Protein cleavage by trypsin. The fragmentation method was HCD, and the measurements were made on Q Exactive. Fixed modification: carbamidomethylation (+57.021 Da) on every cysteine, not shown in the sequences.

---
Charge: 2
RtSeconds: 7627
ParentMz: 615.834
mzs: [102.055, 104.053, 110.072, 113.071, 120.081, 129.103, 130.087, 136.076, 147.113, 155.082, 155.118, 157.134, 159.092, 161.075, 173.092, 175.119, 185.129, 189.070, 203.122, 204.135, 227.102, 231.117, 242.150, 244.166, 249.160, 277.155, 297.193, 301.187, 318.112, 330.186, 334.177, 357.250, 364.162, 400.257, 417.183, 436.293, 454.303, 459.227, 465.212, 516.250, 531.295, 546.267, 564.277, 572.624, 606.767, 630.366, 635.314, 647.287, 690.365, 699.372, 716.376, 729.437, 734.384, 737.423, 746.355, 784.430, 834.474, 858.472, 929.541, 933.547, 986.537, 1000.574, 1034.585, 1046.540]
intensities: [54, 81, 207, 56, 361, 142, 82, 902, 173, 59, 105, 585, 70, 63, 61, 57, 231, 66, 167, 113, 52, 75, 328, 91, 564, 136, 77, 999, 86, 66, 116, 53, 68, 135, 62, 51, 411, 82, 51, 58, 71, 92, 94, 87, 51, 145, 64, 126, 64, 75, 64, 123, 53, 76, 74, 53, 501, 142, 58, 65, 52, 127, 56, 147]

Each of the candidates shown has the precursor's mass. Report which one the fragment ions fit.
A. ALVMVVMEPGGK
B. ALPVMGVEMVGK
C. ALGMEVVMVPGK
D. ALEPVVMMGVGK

ALGMEVVMVPGK, labeled C.

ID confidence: confident
Marked peaks: E immonium at 102.055, M immonium at 104.053, y1-H2O at 129.103, y1-NH3 at 130.087, y1 at 147.113, a2 at 157.134, b2 at 185.129, y2 at 204.135, b3 at 242.150, y3 at 301.187, int GME at 318.112, int VVM at 330.186, y4 at 400.257, int GMEV at 417.183, int MEVV at 459.227, y5 at 531.295, y6 at 630.366, y7 at 729.437, y8 at 858.472, y10 at 1046.540